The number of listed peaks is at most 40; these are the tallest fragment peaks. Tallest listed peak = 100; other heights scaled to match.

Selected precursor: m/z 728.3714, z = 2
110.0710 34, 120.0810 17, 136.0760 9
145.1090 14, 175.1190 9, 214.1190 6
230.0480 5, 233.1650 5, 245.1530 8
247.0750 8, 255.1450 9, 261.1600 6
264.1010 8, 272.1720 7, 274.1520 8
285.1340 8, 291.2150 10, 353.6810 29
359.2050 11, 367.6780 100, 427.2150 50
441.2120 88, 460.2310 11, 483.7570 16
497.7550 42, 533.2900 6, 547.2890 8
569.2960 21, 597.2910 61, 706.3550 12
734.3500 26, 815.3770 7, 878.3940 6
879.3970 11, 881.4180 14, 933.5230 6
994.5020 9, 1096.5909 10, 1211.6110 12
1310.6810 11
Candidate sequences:
1. [iTRAQ4plex]-EWHHFLVVNM (secure)
Mods: an iTRAQ 4-plex tag on the N-terminus
Formula: C66[13C]3H98N17[15N]O15S
Mass error: +2.2 ppm
Intensity explained: 55%
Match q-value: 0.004
Termini: one end was not made by the enzyme
Marked peaks:
mz,ion
110.0710,imm(H)
120.0810,imm(F)
145.1090,cleaved tag
214.1190,internal-VN
233.1650,internal-FL-CO
247.0750,y2-NH3
261.1600,internal-FL
264.1010,y2
274.1520,b1
285.1340,internal-HF
441.2120,b5++
460.2310,b2
497.7550,b6++
547.2890,b7++
569.2960,a3
597.2910,b3
706.3550,a4
734.3500,b4
881.4180,b5
994.5020,b6

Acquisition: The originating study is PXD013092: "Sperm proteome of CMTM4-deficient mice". Sample species: Mus musculus. The sample: material: sperm; itraq mix: Cmtm4 knockout and wild type. For digestion, trypsin was used. The peptides were measured on Q Exactive.